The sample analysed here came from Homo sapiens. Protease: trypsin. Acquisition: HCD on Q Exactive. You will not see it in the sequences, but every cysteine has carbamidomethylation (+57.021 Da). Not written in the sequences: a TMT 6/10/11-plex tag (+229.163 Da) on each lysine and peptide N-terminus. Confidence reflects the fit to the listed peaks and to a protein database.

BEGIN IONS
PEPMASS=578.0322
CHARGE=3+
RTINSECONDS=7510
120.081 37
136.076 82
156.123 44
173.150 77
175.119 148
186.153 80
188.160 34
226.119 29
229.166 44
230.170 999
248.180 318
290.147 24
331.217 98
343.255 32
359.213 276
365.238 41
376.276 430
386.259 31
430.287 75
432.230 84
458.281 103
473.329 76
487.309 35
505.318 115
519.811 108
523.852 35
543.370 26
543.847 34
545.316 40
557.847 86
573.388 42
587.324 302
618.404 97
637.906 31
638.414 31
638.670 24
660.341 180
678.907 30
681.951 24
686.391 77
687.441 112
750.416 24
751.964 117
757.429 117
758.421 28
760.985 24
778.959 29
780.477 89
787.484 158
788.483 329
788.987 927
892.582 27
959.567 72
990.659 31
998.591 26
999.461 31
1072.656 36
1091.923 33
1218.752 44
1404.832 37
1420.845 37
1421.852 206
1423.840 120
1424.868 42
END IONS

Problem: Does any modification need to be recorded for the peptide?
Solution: No, there is none to report.

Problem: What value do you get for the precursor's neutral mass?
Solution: Take the m/z, subtract 1.00728, multiply what remains by 3, and you get 1731.075 Da.

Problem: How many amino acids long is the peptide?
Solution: The peptide is 9 residues long.

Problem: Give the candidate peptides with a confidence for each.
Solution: EVEVAKLEK [0.99]

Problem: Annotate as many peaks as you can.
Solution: 230.170: whole tag; 331.217: a1+; 359.213: b1+; 376.276: y1+; 430.287: a2+; 458.281: b2+; 487.309: y2-H2O+; 505.318: y2+; 523.852: y5++; 557.847: b6++; 573.388: y6++; 587.324: b3+; 618.404: y3+; 637.906: y7++; 678.907: b8++; 686.391: b4+; 687.441: y8++; 757.429: b5+